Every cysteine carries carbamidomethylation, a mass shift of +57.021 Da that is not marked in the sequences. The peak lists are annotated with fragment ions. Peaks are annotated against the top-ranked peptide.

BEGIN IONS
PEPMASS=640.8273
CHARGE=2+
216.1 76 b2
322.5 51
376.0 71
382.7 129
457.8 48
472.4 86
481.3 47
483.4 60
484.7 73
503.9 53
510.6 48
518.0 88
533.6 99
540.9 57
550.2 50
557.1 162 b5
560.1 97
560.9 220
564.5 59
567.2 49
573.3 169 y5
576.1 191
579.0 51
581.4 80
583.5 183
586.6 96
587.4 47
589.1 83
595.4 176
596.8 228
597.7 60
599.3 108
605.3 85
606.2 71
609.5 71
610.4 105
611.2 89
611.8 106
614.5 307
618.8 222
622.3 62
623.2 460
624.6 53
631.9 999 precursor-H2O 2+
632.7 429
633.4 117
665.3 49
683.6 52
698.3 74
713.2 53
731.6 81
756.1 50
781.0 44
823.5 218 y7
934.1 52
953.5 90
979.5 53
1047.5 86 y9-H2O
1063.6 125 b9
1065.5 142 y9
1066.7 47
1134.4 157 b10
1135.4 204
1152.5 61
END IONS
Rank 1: SQLEVENQLAK and a sodium ion in place of a proton (+21.982 Da), position not fixed by the fragments
Assignment confidence: 90%
Observed mass: 1279.640 Da

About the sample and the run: organism=Serendipita vermifera MAFF 305830. The sample: method: 2D LC-MS/MS, LTQ Orbitrap. Proteins were proteolysed with trypsin. Expect fragment mass errors of up to 0.5 m/z.